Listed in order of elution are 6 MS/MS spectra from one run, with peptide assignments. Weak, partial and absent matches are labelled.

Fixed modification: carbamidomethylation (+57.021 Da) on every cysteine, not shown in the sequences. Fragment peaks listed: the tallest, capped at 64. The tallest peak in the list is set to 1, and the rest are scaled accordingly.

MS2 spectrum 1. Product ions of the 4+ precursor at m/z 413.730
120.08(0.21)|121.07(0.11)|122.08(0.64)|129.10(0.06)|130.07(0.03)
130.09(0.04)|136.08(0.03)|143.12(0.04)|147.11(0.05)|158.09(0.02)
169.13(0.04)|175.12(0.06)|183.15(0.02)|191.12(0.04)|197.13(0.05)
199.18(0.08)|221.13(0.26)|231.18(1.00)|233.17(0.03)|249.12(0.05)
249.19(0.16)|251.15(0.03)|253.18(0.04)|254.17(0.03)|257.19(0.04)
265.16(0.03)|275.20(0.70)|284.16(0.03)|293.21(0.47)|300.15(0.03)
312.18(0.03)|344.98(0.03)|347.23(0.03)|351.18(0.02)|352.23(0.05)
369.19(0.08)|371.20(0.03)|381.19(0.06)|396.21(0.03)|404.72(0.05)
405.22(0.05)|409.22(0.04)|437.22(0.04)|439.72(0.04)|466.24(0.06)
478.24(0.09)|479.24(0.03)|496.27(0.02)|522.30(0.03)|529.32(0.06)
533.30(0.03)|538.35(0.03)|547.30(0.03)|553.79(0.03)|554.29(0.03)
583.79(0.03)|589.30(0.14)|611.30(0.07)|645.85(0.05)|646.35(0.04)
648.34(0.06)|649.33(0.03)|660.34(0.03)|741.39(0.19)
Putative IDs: no reliable match
Precursor neutral mass: 1650.891 Da

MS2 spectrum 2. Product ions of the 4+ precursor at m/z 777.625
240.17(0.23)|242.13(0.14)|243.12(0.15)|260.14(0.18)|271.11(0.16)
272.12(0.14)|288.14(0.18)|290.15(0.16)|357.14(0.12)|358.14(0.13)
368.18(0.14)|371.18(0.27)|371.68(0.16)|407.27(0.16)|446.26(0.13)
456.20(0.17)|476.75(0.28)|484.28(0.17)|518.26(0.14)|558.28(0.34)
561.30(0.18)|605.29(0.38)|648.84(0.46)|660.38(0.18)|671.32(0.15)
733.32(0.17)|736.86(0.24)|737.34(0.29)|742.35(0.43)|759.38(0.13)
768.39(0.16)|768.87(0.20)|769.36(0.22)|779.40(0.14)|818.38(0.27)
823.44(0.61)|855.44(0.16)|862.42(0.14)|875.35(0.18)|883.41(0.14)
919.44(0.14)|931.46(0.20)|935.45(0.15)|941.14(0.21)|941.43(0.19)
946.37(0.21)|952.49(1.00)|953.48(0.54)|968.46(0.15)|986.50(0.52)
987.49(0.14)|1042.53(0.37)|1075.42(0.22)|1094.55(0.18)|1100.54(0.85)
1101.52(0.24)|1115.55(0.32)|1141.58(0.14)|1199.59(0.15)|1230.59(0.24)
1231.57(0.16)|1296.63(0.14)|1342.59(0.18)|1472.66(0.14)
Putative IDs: unidentified
Precursor neutral mass: 3106.471 Da

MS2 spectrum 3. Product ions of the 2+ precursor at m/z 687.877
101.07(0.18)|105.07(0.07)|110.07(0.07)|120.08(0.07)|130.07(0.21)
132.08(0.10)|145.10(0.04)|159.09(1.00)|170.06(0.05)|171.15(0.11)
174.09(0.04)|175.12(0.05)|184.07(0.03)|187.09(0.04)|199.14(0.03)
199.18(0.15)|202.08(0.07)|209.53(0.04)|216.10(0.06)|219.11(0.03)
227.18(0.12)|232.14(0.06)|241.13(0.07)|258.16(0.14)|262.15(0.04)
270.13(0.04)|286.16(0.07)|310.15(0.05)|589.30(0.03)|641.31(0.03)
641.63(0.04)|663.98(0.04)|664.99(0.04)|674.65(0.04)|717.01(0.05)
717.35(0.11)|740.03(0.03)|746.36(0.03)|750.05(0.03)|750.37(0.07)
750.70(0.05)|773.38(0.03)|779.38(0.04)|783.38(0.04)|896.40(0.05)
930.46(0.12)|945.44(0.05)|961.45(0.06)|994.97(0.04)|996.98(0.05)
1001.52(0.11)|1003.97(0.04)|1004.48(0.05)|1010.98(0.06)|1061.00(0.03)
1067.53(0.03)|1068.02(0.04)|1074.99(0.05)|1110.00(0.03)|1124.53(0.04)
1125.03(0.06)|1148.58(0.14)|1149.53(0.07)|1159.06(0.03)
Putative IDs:
#1 LIFAGK[+27.9949]QLEDGR, probability 0.90
Modifications: formylation on K6 | Precursor neutral mass: 1373.739 Da
Ion assignments:
101.07(0.18) immonium Q|105.07(0.07) none|110.07(0.07) none|120.08(0.07) immonium F|130.07(0.21) none
132.08(0.10) none|145.10(0.04) none|159.09(1.00) none|170.06(0.05) none|171.15(0.11) none
174.09(0.04) none|175.12(0.05) y1|184.07(0.03) none|187.09(0.04) none|199.14(0.03) none
199.18(0.15) a2|202.08(0.07) none|209.53(0.04) none|216.10(0.06) none|219.11(0.03) none
227.18(0.12) b2|232.14(0.06) y2|241.13(0.07) none|258.16(0.14) none|262.15(0.04) none
270.13(0.04) none|286.16(0.07) none|310.15(0.05) none|589.30(0.03) y5|641.31(0.03) none
641.63(0.04) none|663.98(0.04) none|664.99(0.04) none|674.65(0.04) none|717.01(0.05) none
717.35(0.11) y6|740.03(0.03) none|746.36(0.03) none|750.05(0.03) none|750.37(0.07) none
750.70(0.05) none|773.38(0.03) none|779.38(0.04) none|783.38(0.04) none|896.40(0.05) none
930.46(0.12) y8|945.44(0.05) none|961.45(0.06) none|994.97(0.04) none|996.98(0.05) none
1001.52(0.11) y9|1003.97(0.04) none|1004.48(0.05) none|1010.98(0.06) none|1061.00(0.03) none
1067.53(0.03) none|1068.02(0.04) none|1074.99(0.05) none|1110.00(0.03) none|1124.53(0.04) none
1125.03(0.06) none|1148.58(0.14) y10|1149.53(0.07) none|1159.06(0.03) none

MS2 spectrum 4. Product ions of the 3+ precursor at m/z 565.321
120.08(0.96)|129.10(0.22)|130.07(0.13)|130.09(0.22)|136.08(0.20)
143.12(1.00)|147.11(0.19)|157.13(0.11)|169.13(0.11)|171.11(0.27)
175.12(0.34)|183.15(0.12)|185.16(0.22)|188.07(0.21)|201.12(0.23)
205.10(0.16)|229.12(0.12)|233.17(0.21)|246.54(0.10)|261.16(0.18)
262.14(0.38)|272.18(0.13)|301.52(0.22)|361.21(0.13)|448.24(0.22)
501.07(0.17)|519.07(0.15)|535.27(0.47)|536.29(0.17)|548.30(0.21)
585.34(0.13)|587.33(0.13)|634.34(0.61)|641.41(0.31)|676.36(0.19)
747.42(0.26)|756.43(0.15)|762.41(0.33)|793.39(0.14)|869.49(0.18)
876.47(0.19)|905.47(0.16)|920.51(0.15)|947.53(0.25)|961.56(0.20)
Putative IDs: no confident match
Precursor neutral mass: 1692.941 Da

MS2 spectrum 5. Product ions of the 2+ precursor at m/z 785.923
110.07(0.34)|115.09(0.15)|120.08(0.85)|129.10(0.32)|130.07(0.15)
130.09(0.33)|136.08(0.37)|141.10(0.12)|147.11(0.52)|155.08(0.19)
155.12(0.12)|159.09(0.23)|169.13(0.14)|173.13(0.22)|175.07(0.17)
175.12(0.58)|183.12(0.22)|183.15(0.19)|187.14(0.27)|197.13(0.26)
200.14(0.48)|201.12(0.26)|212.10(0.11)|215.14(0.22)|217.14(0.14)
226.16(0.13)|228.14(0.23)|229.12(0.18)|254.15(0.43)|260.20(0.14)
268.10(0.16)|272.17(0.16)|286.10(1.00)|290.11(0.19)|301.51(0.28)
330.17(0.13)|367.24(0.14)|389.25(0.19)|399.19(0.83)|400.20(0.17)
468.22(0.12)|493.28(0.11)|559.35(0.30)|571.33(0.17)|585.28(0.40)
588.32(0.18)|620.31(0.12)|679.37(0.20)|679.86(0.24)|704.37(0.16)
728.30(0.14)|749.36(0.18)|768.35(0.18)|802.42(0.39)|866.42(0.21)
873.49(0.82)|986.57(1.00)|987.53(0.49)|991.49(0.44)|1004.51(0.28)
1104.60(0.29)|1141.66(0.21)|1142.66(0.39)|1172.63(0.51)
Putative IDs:
#1 [+27.9949]-EQLWLANEGLITR, probability 0.90
Modifications: formylation on the N-terminus | Protein: Ras GTPase-activating-like protein IQGAP1 (IQGAP1, P46940) | Precursor neutral mass: 1569.831 Da
Ion assignments:
110.07(0.34) none|115.09(0.15) none|120.08(0.85) none|129.10(0.32) none|130.07(0.15) none
130.09(0.33) none|136.08(0.37) none|141.10(0.12) none|147.11(0.52) none|155.08(0.19) none
155.12(0.12) none|159.09(0.23) immonium W|169.13(0.14) none|173.13(0.22) none|175.07(0.17) none
175.12(0.58) y1|183.12(0.22) none|183.15(0.19) none|187.14(0.27) none|197.13(0.26) none
200.14(0.48) none|201.12(0.26) none|212.10(0.11) none|215.14(0.22) none|217.14(0.14) none
226.16(0.13) none|228.14(0.23) none|229.12(0.18) none|254.15(0.43) none|260.20(0.14) none
268.10(0.16) b2-H2O|272.17(0.16) none|286.10(1.00) b2|290.11(0.19) none|301.51(0.28) none
330.17(0.13) none|367.24(0.14) none|389.25(0.19) y3|399.19(0.83) b3|400.20(0.17) none
468.22(0.12) none|493.28(0.11) none|559.35(0.30) y5|571.33(0.17) none|585.28(0.40) b4
588.32(0.18) none|620.31(0.12) none|679.37(0.20) none|679.86(0.24) none|704.37(0.16) none
728.30(0.14) none|749.36(0.18) none|768.35(0.18) none|802.42(0.39) none|866.42(0.21) b7-NH3
873.49(0.82) y8|986.57(1.00) y9|987.53(0.49) none|991.49(0.44) none|1004.51(0.28) none
1104.60(0.29) none|1141.66(0.21) none|1142.66(0.39) none|1172.63(0.51) y10

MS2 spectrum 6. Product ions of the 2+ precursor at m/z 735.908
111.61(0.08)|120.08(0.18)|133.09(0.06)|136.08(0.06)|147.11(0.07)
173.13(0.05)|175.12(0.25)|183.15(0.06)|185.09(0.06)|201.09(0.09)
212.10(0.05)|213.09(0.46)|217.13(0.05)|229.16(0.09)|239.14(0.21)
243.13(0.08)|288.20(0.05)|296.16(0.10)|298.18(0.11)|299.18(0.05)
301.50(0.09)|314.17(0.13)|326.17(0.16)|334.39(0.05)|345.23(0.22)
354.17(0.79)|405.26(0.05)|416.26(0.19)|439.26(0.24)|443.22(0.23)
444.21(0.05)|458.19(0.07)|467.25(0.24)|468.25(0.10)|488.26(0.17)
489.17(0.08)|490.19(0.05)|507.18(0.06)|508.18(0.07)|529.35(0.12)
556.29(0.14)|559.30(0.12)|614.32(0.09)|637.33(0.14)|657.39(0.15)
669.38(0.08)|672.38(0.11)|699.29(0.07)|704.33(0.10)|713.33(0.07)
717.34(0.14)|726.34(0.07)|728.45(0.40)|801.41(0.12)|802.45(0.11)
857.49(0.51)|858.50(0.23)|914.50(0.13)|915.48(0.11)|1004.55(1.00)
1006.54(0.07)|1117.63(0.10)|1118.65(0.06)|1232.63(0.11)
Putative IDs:
#1 [+27.9949]-LPDIFEAQIAGLR, probability 0.85
Modifications: formylation on the N-terminus | Protein: Keratin, type II cytoskeletal 7 (KRT7, P08729) | Precursor neutral mass: 1469.801 Da
Ion assignments:
111.61(0.08) none|120.08(0.18) immonium F|133.09(0.06) none|136.08(0.06) none|147.11(0.07) none
173.13(0.05) none|175.12(0.25) y1|183.15(0.06) none|185.09(0.06) int(PD-CO)|201.09(0.09) int(EA)
212.10(0.05) none|213.09(0.46) int(PD)|217.13(0.05) none|229.16(0.09) none|239.14(0.21) b2
243.13(0.08) none|288.20(0.05) y2|296.16(0.10) none|298.18(0.11) none|299.18(0.05) none
301.50(0.09) none|314.17(0.13) none|326.17(0.16) a3|334.39(0.05) none|345.23(0.22) y3
354.17(0.79) b3|405.26(0.05) none|416.26(0.19) y4|439.26(0.24) a4|443.22(0.23) none
444.21(0.05) none|458.19(0.07) none|467.25(0.24) b4|468.25(0.10) none|488.26(0.17) none
489.17(0.08) none|490.19(0.05) none|507.18(0.06) none|508.18(0.07) none|529.35(0.12) y5
556.29(0.14) none|559.30(0.12) none|614.32(0.09) b5|637.33(0.14) none|657.39(0.15) none
669.38(0.08) none|672.38(0.11) none|699.29(0.07) none|704.33(0.10) none|713.33(0.07) none
717.34(0.14) none|726.34(0.07) none|728.45(0.40) y7|801.41(0.12) none|802.45(0.11) none
857.49(0.51) y8|858.50(0.23) none|914.50(0.13) none|915.48(0.11) none|1004.55(1.00) y9
1006.54(0.07) none|1117.63(0.10) y10|1118.65(0.06) none|1232.63(0.11) none

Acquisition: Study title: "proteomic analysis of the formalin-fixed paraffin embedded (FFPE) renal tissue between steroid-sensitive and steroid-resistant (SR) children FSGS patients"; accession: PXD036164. This sample is of Homo sapiens origin. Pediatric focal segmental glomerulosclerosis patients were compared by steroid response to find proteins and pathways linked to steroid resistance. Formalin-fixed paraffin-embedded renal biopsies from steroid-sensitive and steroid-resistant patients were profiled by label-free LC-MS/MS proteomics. The sample: material: kidney biopsy, formalin-fixed paraffin-embedded; clinical group: focal segmental glomerulosclerosis (children). Digestion was done with trypsin. MS/MS on Q Exactive HF, fragmentation by HCD.